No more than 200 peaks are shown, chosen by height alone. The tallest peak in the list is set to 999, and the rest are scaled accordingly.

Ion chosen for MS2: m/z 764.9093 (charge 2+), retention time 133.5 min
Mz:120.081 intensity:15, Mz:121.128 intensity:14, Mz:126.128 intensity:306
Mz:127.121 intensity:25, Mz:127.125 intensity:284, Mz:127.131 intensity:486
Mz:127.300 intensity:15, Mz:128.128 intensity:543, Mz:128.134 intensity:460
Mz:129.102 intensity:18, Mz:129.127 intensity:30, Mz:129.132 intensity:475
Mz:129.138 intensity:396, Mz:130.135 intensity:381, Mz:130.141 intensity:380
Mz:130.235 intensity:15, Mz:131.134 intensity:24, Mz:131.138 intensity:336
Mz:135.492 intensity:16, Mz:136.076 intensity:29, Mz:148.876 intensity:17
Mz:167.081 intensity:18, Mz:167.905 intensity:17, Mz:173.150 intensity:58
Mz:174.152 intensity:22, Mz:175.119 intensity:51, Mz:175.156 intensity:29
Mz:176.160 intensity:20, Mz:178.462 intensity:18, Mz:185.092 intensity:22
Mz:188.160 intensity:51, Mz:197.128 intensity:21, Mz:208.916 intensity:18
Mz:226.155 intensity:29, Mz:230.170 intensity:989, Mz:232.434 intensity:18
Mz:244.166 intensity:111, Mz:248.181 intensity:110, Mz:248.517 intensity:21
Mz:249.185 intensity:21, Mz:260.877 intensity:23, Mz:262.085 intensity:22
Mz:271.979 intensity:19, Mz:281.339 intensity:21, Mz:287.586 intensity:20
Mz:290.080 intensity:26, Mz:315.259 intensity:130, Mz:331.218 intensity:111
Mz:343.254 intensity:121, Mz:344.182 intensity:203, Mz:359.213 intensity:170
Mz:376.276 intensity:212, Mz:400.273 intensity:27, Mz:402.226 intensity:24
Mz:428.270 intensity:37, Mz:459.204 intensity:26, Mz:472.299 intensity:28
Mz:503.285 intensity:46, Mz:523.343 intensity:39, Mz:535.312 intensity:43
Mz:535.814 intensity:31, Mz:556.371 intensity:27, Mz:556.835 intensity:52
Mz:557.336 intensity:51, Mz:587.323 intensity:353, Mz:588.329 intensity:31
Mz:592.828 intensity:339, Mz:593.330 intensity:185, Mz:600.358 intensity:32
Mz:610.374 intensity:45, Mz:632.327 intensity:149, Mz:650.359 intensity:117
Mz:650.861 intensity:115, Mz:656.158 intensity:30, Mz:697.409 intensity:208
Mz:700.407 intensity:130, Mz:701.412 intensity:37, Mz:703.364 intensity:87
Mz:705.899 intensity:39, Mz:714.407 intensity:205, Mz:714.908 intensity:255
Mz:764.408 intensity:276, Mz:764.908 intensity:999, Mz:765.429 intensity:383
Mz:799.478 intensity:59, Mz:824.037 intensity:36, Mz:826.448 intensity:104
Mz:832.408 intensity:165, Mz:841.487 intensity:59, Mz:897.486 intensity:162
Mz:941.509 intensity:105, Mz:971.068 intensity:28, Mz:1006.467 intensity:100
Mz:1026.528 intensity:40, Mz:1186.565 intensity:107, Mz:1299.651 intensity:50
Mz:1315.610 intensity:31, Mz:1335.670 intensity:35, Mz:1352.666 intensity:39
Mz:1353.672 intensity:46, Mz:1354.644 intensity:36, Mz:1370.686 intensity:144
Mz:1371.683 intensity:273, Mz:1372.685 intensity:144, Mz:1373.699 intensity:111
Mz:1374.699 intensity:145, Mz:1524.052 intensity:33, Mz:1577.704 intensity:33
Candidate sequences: {"[+229.1629]-LC[+57.0215]EAESSFK[+229.1629]": "99%"}
Modified residues: a TMT 6/10/11-plex tag on the N-terminus, carbamidomethylation on C2 and a TMT 6/10/11-plex tag on K9; Monoisotopic mass: 1527.8009 Da; Error: +2.1 ppm; Intensity explained: 58%; Backbone bonds with an ion: 8 of 8; Protein's organism: Homo sapiens; Precursor neutral mass: 1527.804 Da
Fragment matches: 120.081 immonium F, 126.128 reporter, 127.121 reporter, 127.125 reporter, 127.131 reporter, 128.128 reporter, 128.134 reporter, 129.127 reporter, 129.132 reporter, 129.138 reporter, 130.135 reporter, 130.141 reporter, 131.134 reporter, 131.138 reporter, 230.170 whole tag, 315.259 a_1, 343.254 b_1, 376.276 y_1, 503.285 b_2, 523.343 y_2, 610.374 y_3, 632.327 b_3, 697.409 y_4, 703.364 b_4, 764.908 p++, 826.448 y_5, 832.408 b_5, 897.486 y_6, 1006.467 b_7, 1026.528 y_7, 1186.565 y_8

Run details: The sample was obtained from Homo sapiens. Conditions of this sample: material: lung tissue; clinical group: never-smoker lung adenocarcinoma without EGFR or ALK alteration; extract: tryptic peptides, high-pH reversed-phase fraction, global proteome; fraction: 15. Enzymatic digestion was performed using trypsin. Acquisition: HCD on Q Exactive.